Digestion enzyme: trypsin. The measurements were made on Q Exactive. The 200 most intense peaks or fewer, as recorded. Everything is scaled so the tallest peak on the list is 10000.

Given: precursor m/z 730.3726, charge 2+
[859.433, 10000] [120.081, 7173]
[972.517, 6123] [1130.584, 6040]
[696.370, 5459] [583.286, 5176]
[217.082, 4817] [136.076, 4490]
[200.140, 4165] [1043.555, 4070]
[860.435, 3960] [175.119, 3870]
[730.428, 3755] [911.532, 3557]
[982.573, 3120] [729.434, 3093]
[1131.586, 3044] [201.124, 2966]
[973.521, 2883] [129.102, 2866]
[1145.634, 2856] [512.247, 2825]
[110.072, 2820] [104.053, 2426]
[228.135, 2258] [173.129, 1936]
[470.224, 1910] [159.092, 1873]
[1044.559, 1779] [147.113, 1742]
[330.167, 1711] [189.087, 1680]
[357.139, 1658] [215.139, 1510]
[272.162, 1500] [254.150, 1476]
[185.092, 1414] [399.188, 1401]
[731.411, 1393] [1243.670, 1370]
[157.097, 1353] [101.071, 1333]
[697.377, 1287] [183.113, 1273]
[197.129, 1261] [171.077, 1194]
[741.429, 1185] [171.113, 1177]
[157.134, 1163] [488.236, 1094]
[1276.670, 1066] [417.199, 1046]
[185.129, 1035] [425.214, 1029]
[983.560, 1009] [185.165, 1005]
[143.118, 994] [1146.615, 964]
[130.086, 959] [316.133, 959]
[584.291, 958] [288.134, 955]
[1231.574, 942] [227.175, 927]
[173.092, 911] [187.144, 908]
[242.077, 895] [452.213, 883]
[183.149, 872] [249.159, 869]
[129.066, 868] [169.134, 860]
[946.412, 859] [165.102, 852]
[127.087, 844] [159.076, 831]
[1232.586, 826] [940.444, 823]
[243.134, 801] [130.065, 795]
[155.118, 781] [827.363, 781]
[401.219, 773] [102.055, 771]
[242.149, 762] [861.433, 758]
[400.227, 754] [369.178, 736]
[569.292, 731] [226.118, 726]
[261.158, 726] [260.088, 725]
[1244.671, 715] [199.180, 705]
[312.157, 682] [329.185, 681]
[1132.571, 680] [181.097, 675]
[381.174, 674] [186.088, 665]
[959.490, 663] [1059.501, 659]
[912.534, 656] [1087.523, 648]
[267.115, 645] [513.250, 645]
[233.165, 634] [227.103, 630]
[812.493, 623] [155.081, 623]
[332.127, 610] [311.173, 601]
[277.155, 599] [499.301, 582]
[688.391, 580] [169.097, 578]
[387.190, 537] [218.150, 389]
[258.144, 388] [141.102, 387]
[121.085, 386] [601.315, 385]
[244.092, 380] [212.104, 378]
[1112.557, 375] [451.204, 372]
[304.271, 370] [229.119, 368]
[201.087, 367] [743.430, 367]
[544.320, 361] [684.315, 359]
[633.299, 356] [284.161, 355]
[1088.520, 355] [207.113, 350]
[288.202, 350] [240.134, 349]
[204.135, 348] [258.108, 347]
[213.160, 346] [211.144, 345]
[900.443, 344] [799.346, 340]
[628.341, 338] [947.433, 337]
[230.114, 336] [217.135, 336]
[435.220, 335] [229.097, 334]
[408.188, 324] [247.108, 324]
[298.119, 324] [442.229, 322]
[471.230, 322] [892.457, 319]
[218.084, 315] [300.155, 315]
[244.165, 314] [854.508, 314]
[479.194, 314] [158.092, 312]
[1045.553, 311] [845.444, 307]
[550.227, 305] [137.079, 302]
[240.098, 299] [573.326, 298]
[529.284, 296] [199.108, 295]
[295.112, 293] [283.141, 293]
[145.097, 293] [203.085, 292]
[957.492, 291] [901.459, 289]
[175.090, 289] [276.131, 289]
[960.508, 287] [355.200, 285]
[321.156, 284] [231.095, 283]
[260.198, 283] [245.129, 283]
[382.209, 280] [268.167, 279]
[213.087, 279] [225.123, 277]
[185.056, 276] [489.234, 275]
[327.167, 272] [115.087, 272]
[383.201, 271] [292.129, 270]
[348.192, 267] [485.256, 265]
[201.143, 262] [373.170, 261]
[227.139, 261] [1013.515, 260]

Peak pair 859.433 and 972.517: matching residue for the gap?
The gap comes to 113.084. The residue that fits is leucine or isoleucine (L/I), residue mass 113.084.

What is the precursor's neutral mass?
From (m/z − 1.00728) × 2 we get 1458.731 Da.

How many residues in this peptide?
Number of residues: 13.

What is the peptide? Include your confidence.
* TDLSALYLASSYR (0.90)

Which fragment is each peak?
136.076 imm Y; 137.079 imm Y isotope; 158.092 y1-NH3; 175.119 y1; 189.087 a2; 217.082 b2; 218.084 b2 isotope; 254.150 internal LSA-H2O; 272.162 internal LSA; 312.157 b3-H2O; 321.156 y2-NH3; 330.167 b3; 348.192 internal ALY; 387.190 internal DLSA; 399.188 b4-H2O; 408.188 y3-NH3; 417.199 b4; 425.214 y3; 470.224 b5-H2O; 471.230 b5-H2O isotope; 488.236 b5; 512.247 y4; 513.250 y4 isotope; 573.326 a6; 583.286 y5; 584.291 y5 isotope; 601.315 b6; 696.370 y6; 697.377 y6 isotope; 859.433 y7; 860.435 y7 isotope; 861.433 y7 2nd isotope; 972.517 y8; 973.521 y8 isotope; 1043.555 y9; 1044.559 y9 isotope; 1130.584 y10; 1131.586 y10 isotope; 1243.670 y11; 1244.671 y11 isotope

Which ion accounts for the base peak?
The ion observed at m/z 859.433 is y7. It represents the last 7 residues (YLASSYR), charge 1+.

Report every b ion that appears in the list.
b2, b3, b4, b5 and b6.

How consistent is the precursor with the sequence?
-3.3 ppm, based on a calculated m/z of 730.3750.

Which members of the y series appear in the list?
y1, y3, y4, y5, y6, y7, y8, y9, y10 and y11.